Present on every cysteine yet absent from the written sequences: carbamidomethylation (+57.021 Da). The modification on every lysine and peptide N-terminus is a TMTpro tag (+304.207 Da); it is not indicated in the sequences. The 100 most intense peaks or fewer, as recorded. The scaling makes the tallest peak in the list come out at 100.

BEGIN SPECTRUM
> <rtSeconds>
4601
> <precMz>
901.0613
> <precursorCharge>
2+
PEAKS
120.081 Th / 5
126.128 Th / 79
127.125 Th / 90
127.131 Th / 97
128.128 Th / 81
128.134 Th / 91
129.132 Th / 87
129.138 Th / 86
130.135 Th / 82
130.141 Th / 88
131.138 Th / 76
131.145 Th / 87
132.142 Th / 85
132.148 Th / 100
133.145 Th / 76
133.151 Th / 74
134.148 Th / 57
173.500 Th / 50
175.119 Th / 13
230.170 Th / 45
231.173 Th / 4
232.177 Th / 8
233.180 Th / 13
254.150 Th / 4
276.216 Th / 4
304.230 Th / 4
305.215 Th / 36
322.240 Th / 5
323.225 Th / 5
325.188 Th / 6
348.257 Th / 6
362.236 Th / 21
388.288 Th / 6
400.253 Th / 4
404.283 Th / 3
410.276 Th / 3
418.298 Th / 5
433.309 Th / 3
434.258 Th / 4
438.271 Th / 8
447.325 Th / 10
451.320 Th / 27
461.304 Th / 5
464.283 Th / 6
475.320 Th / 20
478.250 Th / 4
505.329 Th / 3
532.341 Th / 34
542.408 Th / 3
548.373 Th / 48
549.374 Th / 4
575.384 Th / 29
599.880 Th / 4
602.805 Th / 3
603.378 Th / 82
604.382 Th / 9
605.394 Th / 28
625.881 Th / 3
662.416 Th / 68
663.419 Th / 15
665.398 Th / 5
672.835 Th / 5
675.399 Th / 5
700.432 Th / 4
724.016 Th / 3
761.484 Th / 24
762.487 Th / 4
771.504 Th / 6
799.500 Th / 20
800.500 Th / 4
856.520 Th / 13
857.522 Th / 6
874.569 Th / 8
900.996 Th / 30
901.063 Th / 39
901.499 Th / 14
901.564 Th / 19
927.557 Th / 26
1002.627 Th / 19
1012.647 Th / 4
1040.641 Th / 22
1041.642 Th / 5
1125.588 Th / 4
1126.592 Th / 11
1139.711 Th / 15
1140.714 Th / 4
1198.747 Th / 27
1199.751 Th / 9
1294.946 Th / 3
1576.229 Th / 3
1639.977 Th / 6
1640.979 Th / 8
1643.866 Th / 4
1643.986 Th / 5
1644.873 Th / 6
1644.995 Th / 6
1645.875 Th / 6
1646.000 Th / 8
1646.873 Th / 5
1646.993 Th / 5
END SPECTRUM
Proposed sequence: GLGAPVGALVGGPK (prob. 0.99)
Chemical formula: C70[13C]14H143N17[15N]4O21; Theoretical neutral mass: 1800.1118 Da; Share of listed intensity explained: 85%; Bonds covered: 13 of 13; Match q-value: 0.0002; Protein match: Threonine aldolase 1 (Tha1, M0R6H1); Precursor neutral mass: 1800.108 Da; Order not shown by the fragments: none
Matched peaks:
- reporter, 126.128
- reporter, 127.125
- reporter, 127.131
- reporter, 128.128
- reporter, 128.134
- reporter, 129.132
- reporter, 129.138
- reporter, 130.135
- reporter, 130.141
- reporter, 131.138
- reporter, 131.145
- reporter, 132.142
- reporter, 132.148
- reporter, 133.145
- reporter, 133.151
- reporter, 134.148
- int. PVG, 254.150
- tag ion, 305.215
- int. GAPV, 325.188
- b(1), 362.236
- y(1)-H2O, 433.309
- int. PVGAL, 438.271
- a(2), 447.325
- y(1), 451.320
- b(2), 475.320
- b(3), 532.341
- y(2), 548.373
- y(2) isotope, 549.374
- a(4), 575.384
- y(10)^2+, 599.880
- b(4), 603.378
- b(4) isotope, 604.382
- y(3), 605.394
- y(4), 662.416
- y(4) isotope, 663.419
- b(5), 700.432
- y(5), 761.484
- y(5) isotope, 762.487
- a(6), 771.504
- b(6), 799.500
- b(6) isotope, 800.500
- b(7), 856.520
- b(7) isotope, 857.522
- y(6), 874.569
- prec^2+, 901.063
- prec^2+ isotope, 901.564
- b(8), 927.557
- y(8), 1002.627
- a(9), 1012.647
- b(9), 1040.641
- b(9) isotope, 1041.642
- b(10), 1139.711
- b(10) isotope, 1140.714
- y(10), 1198.747
- y(10) isotope, 1199.751

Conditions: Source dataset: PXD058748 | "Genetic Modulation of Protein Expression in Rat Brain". Taxon: Rattus norvegicus. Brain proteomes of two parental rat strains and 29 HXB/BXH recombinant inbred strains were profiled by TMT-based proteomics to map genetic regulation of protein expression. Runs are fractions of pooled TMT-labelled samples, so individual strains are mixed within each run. The sample: material: whole brain. Proteins were subjected to digestion with trypsin. MS2 spectra: HCD, acquired on Orbitrap Fusion.